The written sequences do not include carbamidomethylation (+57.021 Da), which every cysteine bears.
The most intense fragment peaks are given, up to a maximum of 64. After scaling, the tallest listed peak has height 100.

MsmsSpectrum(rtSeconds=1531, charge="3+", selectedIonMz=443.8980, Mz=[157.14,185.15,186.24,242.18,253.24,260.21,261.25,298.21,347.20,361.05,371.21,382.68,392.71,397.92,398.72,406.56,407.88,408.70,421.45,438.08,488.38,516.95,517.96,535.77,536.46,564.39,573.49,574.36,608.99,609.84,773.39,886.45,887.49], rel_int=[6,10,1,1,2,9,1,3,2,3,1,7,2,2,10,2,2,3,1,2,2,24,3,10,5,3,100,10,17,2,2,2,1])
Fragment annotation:
260.21 y2
773.39 y7
516.95 y10^2+
573.49 y11^2+
382.68 y11^3+
608.99 y12^2+
185.15 b2
298.21 b3
535.77 b11^2+
564.39 y11-H2O^2+
157.14 a2
Proposed peptide: LAIGSDHGGFDLK - almost certain, 99%
Theoretical neutral mass: 1328.6725 Da
Error: -0.2 ppm
Bonds covered: 5 of 12

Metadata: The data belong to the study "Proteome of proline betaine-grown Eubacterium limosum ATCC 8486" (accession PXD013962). Sample: Eubacterium limosum. Experimental condition: strain: ATCC 8486; material: cells; medium: defined medium with 50 mM proline betaine; treatment: growth substrate proline betaine. Proteolytic enzyme: trypsin. MS/MS acquired on Orbitrap Fusion. Fragment masses are of low resolution, good to about 0.5 m/z.